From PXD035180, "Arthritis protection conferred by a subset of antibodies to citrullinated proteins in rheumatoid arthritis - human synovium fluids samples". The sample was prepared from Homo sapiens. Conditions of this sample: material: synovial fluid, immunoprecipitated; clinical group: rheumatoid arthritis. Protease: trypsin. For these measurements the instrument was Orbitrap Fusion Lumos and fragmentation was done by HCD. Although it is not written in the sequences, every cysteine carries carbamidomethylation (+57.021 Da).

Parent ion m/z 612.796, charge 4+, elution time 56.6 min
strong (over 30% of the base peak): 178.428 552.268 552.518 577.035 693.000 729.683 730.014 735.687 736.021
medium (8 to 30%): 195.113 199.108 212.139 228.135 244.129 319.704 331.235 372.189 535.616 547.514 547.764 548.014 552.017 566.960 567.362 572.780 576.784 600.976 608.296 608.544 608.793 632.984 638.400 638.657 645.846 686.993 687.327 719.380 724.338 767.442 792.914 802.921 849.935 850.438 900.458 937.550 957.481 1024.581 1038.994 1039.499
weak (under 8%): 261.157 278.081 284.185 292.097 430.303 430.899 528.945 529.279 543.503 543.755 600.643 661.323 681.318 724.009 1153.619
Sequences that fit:
* SGVQM[Dioxidation]NTNFFHESGLEAHVALK, probability 90%
PTMs: dioxidation on M5 | Formula: C106H162N30O35S | Theoretical neutral mass: 2447.1540 Da | Cleavages seen: 17 of 21 | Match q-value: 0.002
Fragment matches: 244.129 b3; 284.185 y5^2+; 319.704 y6^2+; 331.235 y3; 372.189 b4; 430.303 y4; 430.899 y12^3+; 528.945 y14^3+; 529.279 y14^3+ isotope; 552.017 y19^4+; 552.268 y19^4+ isotope; 552.518 y19^4+ 2nd isotope; 566.960 y15^3+; 567.362 y5; 576.784 y20^4+; 577.035 y20^4+ isotope; 600.643 y16^3+; 600.976 y16^3+ isotope; 608.296 precursor-18^4+; 608.544 precursor-17^4+; 608.793 precursor-17^4+ isotope; 638.400 y6; 638.657 y17^3+; 645.846 y12^2+; 693.000 y18^3+; 719.380 y13^2+; 735.687 y19^3+; 736.021 y19^3+ isotope; 767.442 y7; 792.914 y14^2+; 849.935 y15^2+; 850.438 y15^2+ isotope; 900.458 y16^2+; 937.550 y9; 957.481 y17^2+; 1024.581 y10; 1038.994 y18^2+; 1039.499 y18^2+ isotope; 1153.619 y11